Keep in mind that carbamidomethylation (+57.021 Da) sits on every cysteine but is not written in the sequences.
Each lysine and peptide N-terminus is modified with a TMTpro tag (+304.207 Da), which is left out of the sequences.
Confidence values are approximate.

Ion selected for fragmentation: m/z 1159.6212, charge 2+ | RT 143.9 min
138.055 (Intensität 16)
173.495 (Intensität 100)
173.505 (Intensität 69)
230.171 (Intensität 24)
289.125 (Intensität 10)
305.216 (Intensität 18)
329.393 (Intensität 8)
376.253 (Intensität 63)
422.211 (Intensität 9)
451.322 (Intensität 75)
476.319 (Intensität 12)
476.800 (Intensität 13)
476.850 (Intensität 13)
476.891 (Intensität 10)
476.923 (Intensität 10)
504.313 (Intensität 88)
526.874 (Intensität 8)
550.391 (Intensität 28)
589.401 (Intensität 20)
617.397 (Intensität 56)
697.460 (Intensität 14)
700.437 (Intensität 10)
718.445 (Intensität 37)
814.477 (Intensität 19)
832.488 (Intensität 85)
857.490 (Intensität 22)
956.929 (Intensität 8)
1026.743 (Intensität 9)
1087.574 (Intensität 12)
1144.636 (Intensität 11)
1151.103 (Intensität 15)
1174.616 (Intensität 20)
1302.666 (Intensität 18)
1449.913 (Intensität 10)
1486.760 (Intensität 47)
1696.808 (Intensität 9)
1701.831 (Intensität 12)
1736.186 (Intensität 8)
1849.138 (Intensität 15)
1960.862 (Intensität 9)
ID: AQITNPSGASTECFVK - near certain, 99%
Mods: only the fixed ones
Chemical formula: C88[13C]14H166N22[15N]4O32S
Theoretical neutral mass: 2317.2233 Da
Error: +1.9 ppm
Explained intensity: 64%
Cleavages seen: 12 of 15
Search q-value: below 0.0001
Source protein: Filamin-B (Flnb, Q80X90)
Observed mass: 2317.228 Da
Peak identities:
451.32: y1
550.39: y2
697.46: y3
857.49: y4
1087.57: y6
1174.62: y7
1302.67: y9
1486.76: y11
376.25: b1
504.31: b2
617.40: b3
718.45: b4
832.49: b5
1144.64: b9
700.44: b4-H2O
814.48: b5-H2O
476.32: a2
589.40: a3
1151.10: p-NH3++
305.22: whole tag

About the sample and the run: Sample: Mus musculus. Digestion was done with trypsin. Spectra were recorded on Orbitrap Fusion using HCD fragmentation.